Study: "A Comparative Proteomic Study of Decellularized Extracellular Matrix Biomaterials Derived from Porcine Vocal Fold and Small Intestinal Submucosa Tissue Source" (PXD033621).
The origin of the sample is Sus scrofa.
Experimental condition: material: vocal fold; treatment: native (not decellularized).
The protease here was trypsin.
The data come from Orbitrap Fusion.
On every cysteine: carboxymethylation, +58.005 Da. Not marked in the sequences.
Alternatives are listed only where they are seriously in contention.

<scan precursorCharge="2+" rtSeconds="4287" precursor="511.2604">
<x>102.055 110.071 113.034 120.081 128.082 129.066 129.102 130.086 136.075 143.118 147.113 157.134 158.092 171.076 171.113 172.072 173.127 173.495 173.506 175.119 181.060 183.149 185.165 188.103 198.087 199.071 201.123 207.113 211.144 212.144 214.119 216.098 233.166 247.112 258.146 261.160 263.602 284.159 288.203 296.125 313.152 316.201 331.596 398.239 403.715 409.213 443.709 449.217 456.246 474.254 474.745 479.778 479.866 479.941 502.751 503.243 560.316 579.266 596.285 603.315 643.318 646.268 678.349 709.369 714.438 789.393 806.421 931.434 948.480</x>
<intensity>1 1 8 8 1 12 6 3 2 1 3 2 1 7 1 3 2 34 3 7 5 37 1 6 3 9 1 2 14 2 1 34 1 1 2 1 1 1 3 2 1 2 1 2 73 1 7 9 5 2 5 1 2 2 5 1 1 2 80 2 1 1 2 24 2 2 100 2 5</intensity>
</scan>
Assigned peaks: {"175.119": "y1 +R", "288.203": "y2 +I", "449.217": "y3 +C", "596.285": "y4 +F", "709.369": "y5 +I", "806.421": "y6 +P", "403.715": "y6²⁺", "216.098": "b2 +TN", "313.152": "b3 +P", "158.092": "y1-NH3", "789.393": "y6-NH3", "198.087": "b2-H2O", "199.071": "b2-NH3", "296.125": "b3-NH3", "188.103": "a2", "502.751": "precursor-NH3²⁺", "183.149": "internal PI-CO", "211.144": "internal PI", "233.166": "internal IF-CO", "261.160": "internal IF", "120.081": "Imm-F"}
Top hit: TNPIFCIR
Confidence: 99%
Other possibilities: nothing close
Chemical formula: C45H72N12O13S
Calculated mass: 1020.5063 Da
Mass error: -0.0 ppm
Share of listed intensity explained: 73%
Bonds covered: 6 of 7
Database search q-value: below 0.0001
Stretches of unproven order: T1-N2